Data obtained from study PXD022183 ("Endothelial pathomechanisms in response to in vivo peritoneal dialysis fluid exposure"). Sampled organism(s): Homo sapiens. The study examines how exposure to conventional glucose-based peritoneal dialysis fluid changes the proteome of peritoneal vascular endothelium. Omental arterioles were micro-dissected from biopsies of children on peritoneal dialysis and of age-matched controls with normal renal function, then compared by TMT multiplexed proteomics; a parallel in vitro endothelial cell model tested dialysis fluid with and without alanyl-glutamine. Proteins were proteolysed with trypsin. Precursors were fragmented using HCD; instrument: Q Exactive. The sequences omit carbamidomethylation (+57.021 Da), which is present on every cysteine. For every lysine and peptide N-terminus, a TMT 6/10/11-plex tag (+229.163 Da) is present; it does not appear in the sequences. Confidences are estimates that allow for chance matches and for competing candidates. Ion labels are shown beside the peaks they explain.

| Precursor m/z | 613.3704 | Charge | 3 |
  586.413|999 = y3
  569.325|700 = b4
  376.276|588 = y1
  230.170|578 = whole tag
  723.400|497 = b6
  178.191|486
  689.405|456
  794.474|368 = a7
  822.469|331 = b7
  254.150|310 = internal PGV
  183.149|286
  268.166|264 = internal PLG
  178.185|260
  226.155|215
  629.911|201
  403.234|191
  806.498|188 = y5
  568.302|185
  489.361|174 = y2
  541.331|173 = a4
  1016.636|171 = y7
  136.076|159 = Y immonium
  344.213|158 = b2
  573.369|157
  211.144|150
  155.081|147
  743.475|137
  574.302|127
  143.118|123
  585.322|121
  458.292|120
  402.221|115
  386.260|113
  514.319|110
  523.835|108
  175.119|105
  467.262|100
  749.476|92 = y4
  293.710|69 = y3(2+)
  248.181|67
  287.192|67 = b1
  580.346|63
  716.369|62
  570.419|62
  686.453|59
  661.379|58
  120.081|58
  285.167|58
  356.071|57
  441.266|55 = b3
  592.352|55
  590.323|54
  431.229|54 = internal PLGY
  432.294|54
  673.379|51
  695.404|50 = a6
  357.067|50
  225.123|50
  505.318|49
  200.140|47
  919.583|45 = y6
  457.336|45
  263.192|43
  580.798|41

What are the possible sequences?
GGPQPGVPLGYPIK [99%]

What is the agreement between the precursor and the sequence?
Using the theoretical m/z of 613.3695, one obtains an error of +1.4 ppm.

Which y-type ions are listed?
y1, y2, y3, y4, y5, y6 and y7.

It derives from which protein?
Elastin (ELN, P15502), residues 196 to 209.

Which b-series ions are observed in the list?
b1, b2, b3, b4, b6 and b7.